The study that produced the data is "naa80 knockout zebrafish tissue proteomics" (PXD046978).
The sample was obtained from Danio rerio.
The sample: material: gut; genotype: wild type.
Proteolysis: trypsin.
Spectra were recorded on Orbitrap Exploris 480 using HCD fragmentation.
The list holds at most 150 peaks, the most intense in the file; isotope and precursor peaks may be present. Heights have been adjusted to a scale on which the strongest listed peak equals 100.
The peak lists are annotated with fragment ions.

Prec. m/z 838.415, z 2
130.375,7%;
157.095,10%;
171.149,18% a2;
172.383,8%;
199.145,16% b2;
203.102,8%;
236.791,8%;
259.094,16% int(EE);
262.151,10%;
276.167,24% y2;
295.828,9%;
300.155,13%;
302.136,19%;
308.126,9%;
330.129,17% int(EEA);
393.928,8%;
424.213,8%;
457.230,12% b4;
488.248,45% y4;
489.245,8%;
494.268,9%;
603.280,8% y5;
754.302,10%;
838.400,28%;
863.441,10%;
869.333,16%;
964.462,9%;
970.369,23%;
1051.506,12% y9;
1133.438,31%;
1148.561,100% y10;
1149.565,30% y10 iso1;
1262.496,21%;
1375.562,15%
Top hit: VVEEAPSTFLDPDTR
Match confidence: near certain
Other possibilities: none
Elemental formula: C73H114N18O27
Theoretical neutral mass: 1674.8101 Da
Cleavages seen: 7 of 14
Neutral mass: 1674.815 Da
Order not shown by the fragments: S7-L10, P12-D13, T14-R15